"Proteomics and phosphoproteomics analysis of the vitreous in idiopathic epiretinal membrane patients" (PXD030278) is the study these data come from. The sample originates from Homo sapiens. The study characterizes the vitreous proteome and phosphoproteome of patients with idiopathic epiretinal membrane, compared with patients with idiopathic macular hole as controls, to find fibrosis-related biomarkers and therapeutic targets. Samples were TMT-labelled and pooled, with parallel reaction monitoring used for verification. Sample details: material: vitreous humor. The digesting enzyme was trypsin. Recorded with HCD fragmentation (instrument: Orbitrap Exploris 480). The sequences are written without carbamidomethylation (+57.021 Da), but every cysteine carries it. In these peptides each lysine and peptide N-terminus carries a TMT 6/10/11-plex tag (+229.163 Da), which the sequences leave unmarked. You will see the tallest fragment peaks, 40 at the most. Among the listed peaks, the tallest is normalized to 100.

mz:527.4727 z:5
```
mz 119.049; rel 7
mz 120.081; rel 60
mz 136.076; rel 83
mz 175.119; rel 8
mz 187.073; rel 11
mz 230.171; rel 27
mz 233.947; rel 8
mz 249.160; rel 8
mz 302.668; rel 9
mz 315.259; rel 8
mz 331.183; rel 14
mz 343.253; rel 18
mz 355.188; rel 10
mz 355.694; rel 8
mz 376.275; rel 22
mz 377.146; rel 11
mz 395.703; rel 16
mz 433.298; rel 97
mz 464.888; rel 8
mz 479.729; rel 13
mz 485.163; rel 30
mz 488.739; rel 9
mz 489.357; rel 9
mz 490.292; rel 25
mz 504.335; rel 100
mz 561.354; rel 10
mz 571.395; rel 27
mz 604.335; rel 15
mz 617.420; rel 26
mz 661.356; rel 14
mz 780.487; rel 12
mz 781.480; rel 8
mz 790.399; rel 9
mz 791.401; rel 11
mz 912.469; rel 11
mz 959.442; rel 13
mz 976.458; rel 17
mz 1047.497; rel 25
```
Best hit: IM[+15.9949]NGEADAMSLDGGFVYIAGK (prob. 0.99)
Calculated monoisotopic mass: 2632.3283 Da
Precursor error: -0.4 ppm
Share of listed intensity explained: 74%
Cleavages seen: 12 of 20
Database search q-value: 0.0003
Residues the ladder does not order: A6-D7, M9-V16
Peak assignments: y1 = 376.28, y2 = 433.30, y3 = 504.34, y4 = 617.42, y5 = 780.49, b1 = 343.25, b2 = 490.29, b3 = 604.34, b4 = 661.36, b5 = 790.40, b7 = 976.46, b8 = 1047.50, b7-64 = 912.47, b7-17 = 959.44, a1 = 315.26, internal GE = 187.07, internal DGGF = 377.15, imm. F = 120.08, imm. Y = 136.08, cleaved tag = 230.17